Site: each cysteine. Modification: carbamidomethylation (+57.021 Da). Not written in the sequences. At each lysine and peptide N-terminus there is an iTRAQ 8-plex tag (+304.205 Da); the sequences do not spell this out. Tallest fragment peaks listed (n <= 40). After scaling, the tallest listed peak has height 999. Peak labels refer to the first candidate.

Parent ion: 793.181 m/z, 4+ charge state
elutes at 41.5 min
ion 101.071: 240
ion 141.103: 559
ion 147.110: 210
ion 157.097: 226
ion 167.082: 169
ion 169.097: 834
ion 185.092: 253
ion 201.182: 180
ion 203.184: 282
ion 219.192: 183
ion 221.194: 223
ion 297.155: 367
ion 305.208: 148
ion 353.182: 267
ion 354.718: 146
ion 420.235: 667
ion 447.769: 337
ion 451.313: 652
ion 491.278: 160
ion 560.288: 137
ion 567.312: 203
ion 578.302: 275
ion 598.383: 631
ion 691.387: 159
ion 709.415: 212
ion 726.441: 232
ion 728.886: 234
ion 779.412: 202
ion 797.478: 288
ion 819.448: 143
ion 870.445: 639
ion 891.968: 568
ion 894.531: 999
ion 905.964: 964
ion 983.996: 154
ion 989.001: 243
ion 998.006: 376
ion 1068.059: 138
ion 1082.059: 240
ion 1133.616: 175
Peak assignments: {"y1 +K": 451.313, "y2 +F": 598.383, "y3 +Q": 726.441, "y4 +A": 797.478, "y5 +P": 894.531, "y5²⁺": 447.769, "b1 +D": 420.235, "b2 +A": 491.278, "b3 +S": 578.302, "b4 +L": 691.387, "b5 +Q": 819.448, "b8 +ASR": 1133.616, "b8²⁺": 567.312, "b11²⁺ +PPE": 728.886, "b14²⁺ +EPG": 870.445, "b15²⁺ +A": 905.964, "b17²⁺ +PS": 998.006, "b19²⁺ +PA": 1082.059, "y3-NH3": 709.415, "b3-H2O": 560.288, "b17-H2O²⁺": 989.001, "internal AP-CO": 141.103, "internal PS-CO": 157.097, "internal PS-H2O": 167.082, "internal AP": 169.097, "internal PS": 185.092, "internal PAQ": 297.155, "internal APSP": 353.182, "imm(Q)": 101.071}
Ranked matches:
1. DASLQASRPPEEPGAPSPALPAQFK (99%)
Mods: only the fixed ones
Elemental formula: C127[13C]14H225N37[15N]2O43
Theoretical neutral mass: 3168.7029 Da
Cleavages seen: 16 of 24
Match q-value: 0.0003
Protein match: Negative elongation factor complex member A (NELFA, A0A452F4D8)
Location: 351-375
Order not shown by the fragments: A6-R8, P9-E11, E12-G14, P16-S17, P18-A19

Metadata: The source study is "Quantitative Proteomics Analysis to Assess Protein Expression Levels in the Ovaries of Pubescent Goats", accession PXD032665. Species of origin: Capra hircus. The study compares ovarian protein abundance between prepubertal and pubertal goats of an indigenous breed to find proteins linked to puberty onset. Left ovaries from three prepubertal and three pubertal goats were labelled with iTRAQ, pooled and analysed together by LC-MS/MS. Sample details: strain: Anhui white goat; material: ovary; itraq mix: prepubertal and pubertal ovaries. Cleaved with trypsin. Tandem mass spectra were obtained on Q Exactive HF.